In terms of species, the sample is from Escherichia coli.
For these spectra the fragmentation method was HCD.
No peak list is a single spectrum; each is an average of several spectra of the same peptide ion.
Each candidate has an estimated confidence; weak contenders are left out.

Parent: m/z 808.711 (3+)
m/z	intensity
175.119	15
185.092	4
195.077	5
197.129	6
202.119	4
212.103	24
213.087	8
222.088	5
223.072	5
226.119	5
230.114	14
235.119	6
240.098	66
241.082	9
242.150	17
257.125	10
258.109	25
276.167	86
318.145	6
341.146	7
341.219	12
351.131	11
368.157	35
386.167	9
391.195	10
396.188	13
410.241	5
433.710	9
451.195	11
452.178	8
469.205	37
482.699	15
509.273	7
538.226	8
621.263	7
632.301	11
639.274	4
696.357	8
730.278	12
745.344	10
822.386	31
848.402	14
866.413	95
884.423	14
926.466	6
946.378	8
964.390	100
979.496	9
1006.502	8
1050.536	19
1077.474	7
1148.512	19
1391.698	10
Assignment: EQQTSTFLGNGIAIPHGTT[+79.9663]DTR, tentative, 50%; else EQQTSTFLGNGIAIPHGT[+79.9663]TDTR, tentative, 50%
Same sequence; the site is what is uncertain.
Source protein: Multiphosphoryl transfer protein (fruB, P69811) | Species: Escherichia coli
Peak labels (top candidate): 175.119 [y1]; 230.114 [a2]; 235.119 [PH internal]; 240.098 [b2-18]; 241.082 [b2-17]; 242.150 [GIA internal]; 257.125 [QQ internal]; 258.109 [b2]; 276.167 [y2]; 368.157 [b3-18]; 386.167 [b3]; 391.195 [y3]; 433.710 [y8-98(2+)]; 469.205 [b4-18]; 482.699 [y8(2+)]; 632.301 [y6-98]; 696.357 [y14-98(2+)]; 730.278 [y6]; 745.344 [y14(2+)]; 866.413 [y8-98]; 946.378 [y8-18]; 964.390 [y8]; 979.496 [y9-98]; 1050.536 [y10-98]; 1077.474 [y9]; 1148.512 [y10]; 1391.698 [y14-98]